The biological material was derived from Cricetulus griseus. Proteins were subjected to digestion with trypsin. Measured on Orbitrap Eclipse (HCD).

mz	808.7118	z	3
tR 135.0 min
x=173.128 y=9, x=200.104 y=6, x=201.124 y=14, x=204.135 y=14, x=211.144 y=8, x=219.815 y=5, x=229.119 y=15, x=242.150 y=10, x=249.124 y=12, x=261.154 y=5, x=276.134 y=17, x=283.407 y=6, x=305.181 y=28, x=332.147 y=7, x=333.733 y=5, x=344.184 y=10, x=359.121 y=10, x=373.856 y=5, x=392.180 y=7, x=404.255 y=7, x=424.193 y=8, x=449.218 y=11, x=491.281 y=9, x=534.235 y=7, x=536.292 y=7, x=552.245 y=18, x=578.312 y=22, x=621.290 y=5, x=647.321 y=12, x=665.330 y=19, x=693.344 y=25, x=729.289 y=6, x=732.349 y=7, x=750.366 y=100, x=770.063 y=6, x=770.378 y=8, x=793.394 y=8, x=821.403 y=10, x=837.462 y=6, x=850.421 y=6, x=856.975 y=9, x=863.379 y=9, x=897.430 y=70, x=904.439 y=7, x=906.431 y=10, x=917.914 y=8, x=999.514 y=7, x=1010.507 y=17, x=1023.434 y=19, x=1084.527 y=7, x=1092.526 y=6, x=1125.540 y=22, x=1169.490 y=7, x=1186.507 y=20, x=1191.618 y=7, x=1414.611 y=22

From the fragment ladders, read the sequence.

The precursor ion at m/z 808.7118 carries charge 3+, so its neutral mass is 2423.114 Da.

y ions in order from the C-terminus, measured from water plus a proton (19.018):
y2 204.135: +185.117 = a gap (could be G + K, in either order)
y3 305.181: +101.046 = T
y4 404.255: +99.074 = V
y5 491.281: +87.026 = S
y6 578.312: +87.031 = S
y7 693.344: +115.032 = D
y8 750.366: +57.022 = G
y9 897.430: +147.064 = F
y10 1010.507: +113.077 = L/I
y11 1125.540: +115.033 = D
MH+ exceeds the last y ion by 1298.58, corresponding to a gap, left open

Here is the b series, read from the N-terminus and starting from a proton (1.007):
b? 424.193: +423.186 = a gap, left open
b? 552.245: +128.052 = Q
b? 665.330: +113.085 = L/I
b? 793.394: +128.064 = Q
b? 1023.434: +230.040 = maybe D + D
b? 1186.507: +163.073 = Y
b? 1414.611: +228.104 = a gap (could be D + L/I, or E + V, or M + P, or N + N, in either order)

b 1186.507 plus y 1125.540 differs from the neutral mass plus two protons by 113.08 = L/I

That gives [423.186 Da]QLQ[230.040 Da]YLDLFGDSSVT[185.117 Da]; these steps do not settle the rest. Mass does not tell L from I, so L stands for either.

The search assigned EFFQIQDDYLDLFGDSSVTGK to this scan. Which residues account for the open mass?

EFF accounts for the 423.186 gap (calc. 423.179).
DD accounts for the 230.040 gap (calc. 230.054).
GK accounts for the 185.117 gap (calc. 185.116).
Its calculated mass is 2423.117 Da, and the precursor gives 2423.114.

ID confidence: 0.99
Fragment matches:
y2 204.135
y3 305.181
y4 404.255
y5 491.281
y6 578.312
y7 693.344
y8 750.366
y9 897.430
y9^2 449.218
y10 1010.507
y11 1125.540
b3 424.193
b4 552.245
b5 665.330
b6 793.394
b8 1023.434
b9 1186.507
b11 1414.611
y8-H2O 732.349
b4-H2O 534.235
b5-H2O 647.321
b9-NH3 1169.490
a2 249.124
VT-CO internal 173.128
VT internal 201.124
LD internal 229.119
QI internal 242.150
FQ internal 276.134
QDD internal 359.121
DYL internal 392.180